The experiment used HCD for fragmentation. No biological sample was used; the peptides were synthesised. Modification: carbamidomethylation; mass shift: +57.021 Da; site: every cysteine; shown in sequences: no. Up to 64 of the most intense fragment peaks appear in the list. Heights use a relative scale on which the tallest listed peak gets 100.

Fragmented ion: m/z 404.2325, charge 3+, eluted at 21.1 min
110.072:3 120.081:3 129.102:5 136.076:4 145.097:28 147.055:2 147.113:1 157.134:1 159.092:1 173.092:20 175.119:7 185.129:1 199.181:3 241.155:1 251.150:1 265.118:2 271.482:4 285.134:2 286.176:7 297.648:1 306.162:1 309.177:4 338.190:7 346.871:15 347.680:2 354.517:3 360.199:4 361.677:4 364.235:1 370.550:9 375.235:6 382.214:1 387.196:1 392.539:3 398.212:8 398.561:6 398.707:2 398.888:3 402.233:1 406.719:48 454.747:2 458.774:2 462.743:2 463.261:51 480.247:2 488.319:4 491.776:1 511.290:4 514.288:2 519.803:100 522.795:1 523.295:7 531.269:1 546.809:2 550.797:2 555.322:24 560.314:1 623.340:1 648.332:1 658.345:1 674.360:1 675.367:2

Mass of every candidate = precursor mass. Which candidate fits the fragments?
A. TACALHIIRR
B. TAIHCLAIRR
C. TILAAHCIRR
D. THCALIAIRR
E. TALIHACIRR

Which one? E, TALIHACIRR. b and y ions with a match: 4 for A, 6 for B, 3 for C, 2 for D and 9 for E.

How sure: near certain
Annotation:
* 519.803 = y8++
* 463.261 = y7++
* 406.719 = y6++
* 145.097 = a2
* 555.322 = y9++
* 173.092 = b2
* 346.871 = y8+++
* 370.550 = y9+++
* 286.176 = b3
* 175.119 = y1
* 338.190 = y5++
* 398.561 = precursor-NH3+++
* 511.290 = y8-NH3++
* 309.177 = y7+++
* 110.072 = immonium H
* 454.747 = y7-NH3++
* 675.367 = y5
* 546.809 = y9-NH3++
* 157.134 = internal AL-CO
* 658.345 = y5-NH3
* 251.150 = internal IH
* 364.235 = internal LIH
* 185.129 = internal AL